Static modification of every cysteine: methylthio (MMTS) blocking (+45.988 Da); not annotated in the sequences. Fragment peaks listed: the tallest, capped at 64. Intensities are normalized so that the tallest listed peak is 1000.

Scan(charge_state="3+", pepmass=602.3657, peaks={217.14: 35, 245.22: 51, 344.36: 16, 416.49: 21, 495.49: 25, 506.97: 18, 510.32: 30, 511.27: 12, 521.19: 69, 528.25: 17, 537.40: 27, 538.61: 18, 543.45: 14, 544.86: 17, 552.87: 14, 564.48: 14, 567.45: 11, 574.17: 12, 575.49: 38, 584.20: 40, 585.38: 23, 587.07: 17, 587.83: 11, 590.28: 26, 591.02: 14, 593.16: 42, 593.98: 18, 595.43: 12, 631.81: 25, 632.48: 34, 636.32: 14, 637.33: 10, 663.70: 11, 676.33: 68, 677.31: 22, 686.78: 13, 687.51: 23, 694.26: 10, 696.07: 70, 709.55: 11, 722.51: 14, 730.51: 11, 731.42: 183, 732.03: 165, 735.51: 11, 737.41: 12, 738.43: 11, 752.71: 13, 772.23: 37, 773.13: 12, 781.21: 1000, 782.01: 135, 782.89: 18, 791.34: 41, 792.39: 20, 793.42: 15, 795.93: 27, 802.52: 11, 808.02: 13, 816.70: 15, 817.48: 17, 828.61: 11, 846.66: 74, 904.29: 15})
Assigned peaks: 632.48 [y5], 575.49 [y10^2], 696.07 [y12^2 +QL], 781.21 [y14^2 +VA], 846.66 [y15^2 +M], 245.22 [b2 +LM], 217.14 [a2], 731.42 [y6 or y13^2]
Best match: LMVAQLHPIAVFIKPK
Assignment confidence: very high, 99%
Modifications: none
Molecular formula: C87H145N21O18S
Precursor error: -2.5 ppm
Matched intensity: 52%
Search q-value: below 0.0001
Protein: Disks large 1 tumor suppressor protein (BEMITA_LOCUS1942, A0A9P0A353)
Observed mass: 1804.075 Da
Order taken from the database: V3-A4, Q5-L6, H7-V11, F12-K16

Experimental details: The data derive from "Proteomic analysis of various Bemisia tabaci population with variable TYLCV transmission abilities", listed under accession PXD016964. Species sampled: Bemisia tabaci. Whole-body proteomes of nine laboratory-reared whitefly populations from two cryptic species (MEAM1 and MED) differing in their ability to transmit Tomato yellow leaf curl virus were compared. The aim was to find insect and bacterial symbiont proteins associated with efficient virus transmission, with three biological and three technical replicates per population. Conditions of this sample: material: whole adult insects; medium: cotton seedlings. The proteins had been digested by trypsin. For these measurements the instrument was LTQ Orbitrap Velos. Fragment m/z values are accurate only to about 0.5.